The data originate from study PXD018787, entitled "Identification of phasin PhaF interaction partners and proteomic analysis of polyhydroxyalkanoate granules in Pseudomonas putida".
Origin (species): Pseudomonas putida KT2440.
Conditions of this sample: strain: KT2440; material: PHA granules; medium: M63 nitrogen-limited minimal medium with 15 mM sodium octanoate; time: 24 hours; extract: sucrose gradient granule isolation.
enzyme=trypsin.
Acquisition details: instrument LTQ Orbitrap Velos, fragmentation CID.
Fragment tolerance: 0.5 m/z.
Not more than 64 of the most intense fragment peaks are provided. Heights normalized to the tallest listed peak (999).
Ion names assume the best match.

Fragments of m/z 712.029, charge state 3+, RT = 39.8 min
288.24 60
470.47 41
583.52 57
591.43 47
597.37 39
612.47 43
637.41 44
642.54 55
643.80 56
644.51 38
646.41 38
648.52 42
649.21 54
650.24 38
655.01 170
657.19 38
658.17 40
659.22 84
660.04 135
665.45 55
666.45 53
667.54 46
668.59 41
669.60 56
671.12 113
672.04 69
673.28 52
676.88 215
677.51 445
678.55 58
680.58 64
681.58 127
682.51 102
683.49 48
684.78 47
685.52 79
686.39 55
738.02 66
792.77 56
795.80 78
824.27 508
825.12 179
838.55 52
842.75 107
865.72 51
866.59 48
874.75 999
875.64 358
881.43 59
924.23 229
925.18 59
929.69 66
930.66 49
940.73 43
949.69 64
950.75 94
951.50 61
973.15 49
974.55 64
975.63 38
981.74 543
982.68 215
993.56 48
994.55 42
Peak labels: [(591.43, "y5"), (681.58, "y12²⁺"), (738.02, "y13²⁺"), (824.27, "y15²⁺"), (874.75, "y16²⁺"), (924.23, "y17²⁺"), (981.74, "y18²⁺"), (655.01, "y18³⁺"), (288.24, "b3"), (660.04, "b7")]
ID: TADVTGDLTM[Oxidation]HGVTKPVTFK (prob. 0.99)
Elemental formula: C93H152N24O31S | Matched intensity: 41% | Cleavages seen: 7 of 19 | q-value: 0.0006 | Species: Pseudomonas putida | Observed mass: 2133.065 Da